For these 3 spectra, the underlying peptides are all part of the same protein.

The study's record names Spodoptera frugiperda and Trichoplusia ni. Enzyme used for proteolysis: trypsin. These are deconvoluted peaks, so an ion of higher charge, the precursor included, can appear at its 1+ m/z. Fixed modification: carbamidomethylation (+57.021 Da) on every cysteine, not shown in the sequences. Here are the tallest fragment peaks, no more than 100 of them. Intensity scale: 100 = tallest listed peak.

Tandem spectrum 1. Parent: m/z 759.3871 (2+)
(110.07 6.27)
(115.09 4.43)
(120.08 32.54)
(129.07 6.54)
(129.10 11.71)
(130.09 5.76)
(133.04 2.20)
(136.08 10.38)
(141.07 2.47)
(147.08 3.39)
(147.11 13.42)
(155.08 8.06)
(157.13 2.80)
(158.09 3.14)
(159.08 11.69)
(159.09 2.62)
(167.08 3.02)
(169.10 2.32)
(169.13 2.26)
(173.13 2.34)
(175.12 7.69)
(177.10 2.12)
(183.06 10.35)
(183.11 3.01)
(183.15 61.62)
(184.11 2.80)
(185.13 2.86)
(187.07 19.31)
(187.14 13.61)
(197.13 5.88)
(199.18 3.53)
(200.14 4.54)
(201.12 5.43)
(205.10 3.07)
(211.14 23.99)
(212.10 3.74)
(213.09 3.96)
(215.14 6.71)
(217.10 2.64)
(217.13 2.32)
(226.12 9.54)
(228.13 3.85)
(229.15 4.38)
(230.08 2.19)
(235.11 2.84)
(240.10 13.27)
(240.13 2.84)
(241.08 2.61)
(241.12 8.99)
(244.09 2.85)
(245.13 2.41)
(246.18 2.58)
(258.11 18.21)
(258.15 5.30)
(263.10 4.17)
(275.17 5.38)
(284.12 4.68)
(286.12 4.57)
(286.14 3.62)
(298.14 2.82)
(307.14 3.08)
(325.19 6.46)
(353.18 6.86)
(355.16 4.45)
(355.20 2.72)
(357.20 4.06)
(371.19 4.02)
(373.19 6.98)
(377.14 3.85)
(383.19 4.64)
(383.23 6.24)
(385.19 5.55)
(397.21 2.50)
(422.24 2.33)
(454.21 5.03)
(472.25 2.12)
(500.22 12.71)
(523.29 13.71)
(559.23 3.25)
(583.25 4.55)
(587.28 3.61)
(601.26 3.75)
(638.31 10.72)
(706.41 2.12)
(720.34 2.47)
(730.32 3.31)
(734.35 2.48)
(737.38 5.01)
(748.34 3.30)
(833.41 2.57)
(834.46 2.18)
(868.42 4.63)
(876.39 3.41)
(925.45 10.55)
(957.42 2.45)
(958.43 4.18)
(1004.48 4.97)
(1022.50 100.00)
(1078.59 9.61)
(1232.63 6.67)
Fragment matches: y1 (147.11) | y2 (275.17) | y3 (422.24) | y4 (523.29) | y5 (638.31) | y6 (737.38) | y7 (868.42) | y8 (925.45) | y9 (1022.50) | y11 (1232.63) | b2 (187.07) | b3 (286.14) | b4 (383.19) | y1-H2O (129.10) | y1-NH3 (130.09) | y9-H2O (1004.48) | a2 (159.08) | a3 (258.15) | a4 (355.20) | int PGM (286.12) | int PGMV (385.19) | int PGMVD (500.22) | int PGMVDT (601.26) | imm. F (120.08)
Candidate: N[+0.9840]AVPIPGMVDTFQK
Assignment confidence: 0.99

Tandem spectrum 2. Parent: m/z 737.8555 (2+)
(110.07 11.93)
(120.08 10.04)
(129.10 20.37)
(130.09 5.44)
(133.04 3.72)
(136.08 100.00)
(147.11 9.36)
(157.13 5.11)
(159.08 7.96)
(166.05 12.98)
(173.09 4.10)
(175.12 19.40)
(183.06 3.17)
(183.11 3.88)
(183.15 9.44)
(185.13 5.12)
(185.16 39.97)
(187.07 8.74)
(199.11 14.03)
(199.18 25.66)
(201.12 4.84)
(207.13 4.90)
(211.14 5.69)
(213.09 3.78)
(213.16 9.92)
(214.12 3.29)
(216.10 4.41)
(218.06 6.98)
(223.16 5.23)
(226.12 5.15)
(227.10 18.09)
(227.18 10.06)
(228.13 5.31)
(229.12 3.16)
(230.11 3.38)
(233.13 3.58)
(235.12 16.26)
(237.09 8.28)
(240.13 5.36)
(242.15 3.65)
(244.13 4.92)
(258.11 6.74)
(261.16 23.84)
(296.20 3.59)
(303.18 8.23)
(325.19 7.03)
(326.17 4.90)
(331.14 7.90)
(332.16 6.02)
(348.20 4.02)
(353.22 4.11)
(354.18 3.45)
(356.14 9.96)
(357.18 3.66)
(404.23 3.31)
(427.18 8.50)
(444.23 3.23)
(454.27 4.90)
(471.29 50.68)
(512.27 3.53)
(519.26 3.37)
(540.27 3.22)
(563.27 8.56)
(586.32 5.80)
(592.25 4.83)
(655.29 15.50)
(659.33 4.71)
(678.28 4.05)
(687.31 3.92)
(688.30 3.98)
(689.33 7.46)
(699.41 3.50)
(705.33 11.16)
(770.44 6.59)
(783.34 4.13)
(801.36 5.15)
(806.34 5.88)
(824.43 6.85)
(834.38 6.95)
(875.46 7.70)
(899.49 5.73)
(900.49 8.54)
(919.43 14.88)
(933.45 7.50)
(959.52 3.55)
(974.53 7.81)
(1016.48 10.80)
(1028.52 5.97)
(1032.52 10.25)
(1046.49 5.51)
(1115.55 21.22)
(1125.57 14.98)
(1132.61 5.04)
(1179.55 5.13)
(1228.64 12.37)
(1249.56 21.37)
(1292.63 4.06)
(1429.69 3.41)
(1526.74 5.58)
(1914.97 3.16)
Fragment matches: y1 (147.11) | y2 (261.16) | y4 (471.29) | y5 (586.32) | y6 (699.41) | y7 (770.44) | y8 (899.49) | y9 (1028.52) | y10 (1125.57) | b2 (187.07) | y1-H2O (129.10) | y1-NH3 (130.09) | y2-NH3 (244.13) | y4-NH3 (454.27) | a2 (159.08) | int PIN (325.19) | int LDP (326.17) | int PEE (356.14) | int PEEA (427.18) | int PEEAL (540.27) | int PEEALD (655.29) | imm. Y (136.08)
Candidate: DAYPEEALDPINK
Assignment confidence: 0.99

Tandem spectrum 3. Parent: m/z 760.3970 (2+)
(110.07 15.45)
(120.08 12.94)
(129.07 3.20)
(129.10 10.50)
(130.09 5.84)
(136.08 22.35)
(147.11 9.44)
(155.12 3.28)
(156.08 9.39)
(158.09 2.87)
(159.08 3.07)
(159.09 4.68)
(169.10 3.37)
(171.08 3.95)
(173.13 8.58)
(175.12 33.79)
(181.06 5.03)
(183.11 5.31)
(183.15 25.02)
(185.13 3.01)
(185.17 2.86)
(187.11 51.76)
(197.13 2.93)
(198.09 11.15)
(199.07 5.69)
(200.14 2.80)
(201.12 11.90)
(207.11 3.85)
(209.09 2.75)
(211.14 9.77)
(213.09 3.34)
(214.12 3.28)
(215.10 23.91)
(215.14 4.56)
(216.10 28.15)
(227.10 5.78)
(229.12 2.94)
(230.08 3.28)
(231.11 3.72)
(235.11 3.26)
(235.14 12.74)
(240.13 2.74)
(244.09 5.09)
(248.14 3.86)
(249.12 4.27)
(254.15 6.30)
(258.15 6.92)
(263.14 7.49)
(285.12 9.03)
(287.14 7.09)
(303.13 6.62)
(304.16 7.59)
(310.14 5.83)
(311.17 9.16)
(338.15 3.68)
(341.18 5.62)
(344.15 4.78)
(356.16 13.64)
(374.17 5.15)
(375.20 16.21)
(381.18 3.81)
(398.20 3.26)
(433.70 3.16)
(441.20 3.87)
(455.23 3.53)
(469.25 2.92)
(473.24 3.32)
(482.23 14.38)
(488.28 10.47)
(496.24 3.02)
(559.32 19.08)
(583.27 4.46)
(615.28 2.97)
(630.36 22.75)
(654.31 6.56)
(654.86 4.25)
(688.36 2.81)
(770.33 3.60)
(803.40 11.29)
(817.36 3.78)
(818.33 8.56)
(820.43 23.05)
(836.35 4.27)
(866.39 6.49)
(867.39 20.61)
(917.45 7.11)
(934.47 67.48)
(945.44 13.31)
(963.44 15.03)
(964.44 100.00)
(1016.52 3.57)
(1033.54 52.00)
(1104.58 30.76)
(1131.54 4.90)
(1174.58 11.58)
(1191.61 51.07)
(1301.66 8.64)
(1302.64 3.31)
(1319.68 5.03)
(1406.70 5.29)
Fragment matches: y1 (175.12) | y2 (304.16) | y3 (375.20) | y4 (488.28) | y5 (559.32) | y6 (630.36) | y7 (820.43) | y8 (934.47) | y9 (1033.54) | y10 (1104.58) | y11 (1191.61) | y12 (1319.68) | y13 (1406.70) | b2 (201.12) | y1-NH3 (158.09) | y2-NH3 (287.14) | y7-NH3 (803.40) | y8-NH3 (917.45) | y9-NH3 (1016.52) | y11-NH3 (1174.58) | y12-H2O (1301.66) | y12-NH3 (1302.64) | b2-H2O (183.11) | b3-H2O (311.17) | b4-H2O (398.20) | a2 (173.13) | int SA (159.08) | int AL (185.13) | int SQ-H2O (198.09) | int VN (214.12) | int SQ (216.10) | int SAV-H2O (240.13) | int SAV (258.15) | int SQS-H2O (285.12) | int SQS (303.13) | int SQSA (374.17) | imm. W (159.09)
Candidate: ISQSAVNW[+3.9949]AALAER
Assignment confidence: 0.90

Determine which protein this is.
ATP synthase subunit d, mitochondrial (LOC118272318, A0A2H1W3Y3, Spodoptera frugiperda).

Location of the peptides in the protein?
ISQSAVNWAALAER (5-18), NAVPIPGMVDTFQK (58-71), DAYPEEALDPINK (137-149).

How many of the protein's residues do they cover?
41 of 174 residues covered (24%).